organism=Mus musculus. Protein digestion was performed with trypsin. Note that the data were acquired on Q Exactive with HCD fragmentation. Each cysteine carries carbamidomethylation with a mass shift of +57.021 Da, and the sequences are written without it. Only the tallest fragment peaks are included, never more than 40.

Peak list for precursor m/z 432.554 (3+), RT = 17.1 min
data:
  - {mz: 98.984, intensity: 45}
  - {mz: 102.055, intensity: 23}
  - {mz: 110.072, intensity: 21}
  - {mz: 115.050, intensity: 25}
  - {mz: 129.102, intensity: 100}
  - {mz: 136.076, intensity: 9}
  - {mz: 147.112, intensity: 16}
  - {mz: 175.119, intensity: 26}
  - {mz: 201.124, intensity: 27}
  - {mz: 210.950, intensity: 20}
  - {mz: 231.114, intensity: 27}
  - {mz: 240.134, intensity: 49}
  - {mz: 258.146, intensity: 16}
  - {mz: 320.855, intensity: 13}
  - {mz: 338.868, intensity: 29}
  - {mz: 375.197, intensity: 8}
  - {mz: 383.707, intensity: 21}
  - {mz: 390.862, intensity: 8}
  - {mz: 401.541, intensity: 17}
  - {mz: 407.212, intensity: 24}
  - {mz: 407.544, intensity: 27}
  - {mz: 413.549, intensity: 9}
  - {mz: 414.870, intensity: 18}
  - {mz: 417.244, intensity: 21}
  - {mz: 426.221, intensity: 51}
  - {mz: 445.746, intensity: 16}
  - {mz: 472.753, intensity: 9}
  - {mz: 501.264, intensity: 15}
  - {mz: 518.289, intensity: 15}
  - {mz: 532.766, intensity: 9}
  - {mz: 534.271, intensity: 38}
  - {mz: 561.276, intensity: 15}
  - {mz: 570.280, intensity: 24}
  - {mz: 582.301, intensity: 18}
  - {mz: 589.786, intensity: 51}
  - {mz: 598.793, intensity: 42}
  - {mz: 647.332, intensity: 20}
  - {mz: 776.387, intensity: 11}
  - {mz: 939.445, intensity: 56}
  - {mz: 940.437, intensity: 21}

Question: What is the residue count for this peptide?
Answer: Residues: 9.

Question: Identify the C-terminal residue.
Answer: Lysine, written K.

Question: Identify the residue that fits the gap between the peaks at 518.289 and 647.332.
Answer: Spacing 129.043 -> glutamate (E), residue mass 129.043.

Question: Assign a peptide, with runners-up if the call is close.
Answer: VEKYEEK[GG]EK (confident, 99%)

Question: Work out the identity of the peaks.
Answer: 102.055: Imm-E, 129.102: y1-H2O, 136.076: Imm-Y, 147.112: y1, 201.124: a2, 258.146: y2-H2O, 501.264: y3-NH3, 518.289: y3, 534.271: y7 2+, 589.786: y8-H2O 2+, 598.793: y8 2+, 647.332: y4, 776.387: y5, 939.445: y6

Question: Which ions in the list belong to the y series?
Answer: y1, y3, y4, y5, y6, y7 and y8.

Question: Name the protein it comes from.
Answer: Bridging integrator 3 (Bin3, Q9JI08), residues 142 to 150.

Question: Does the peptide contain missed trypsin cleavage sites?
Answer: 1: after K3.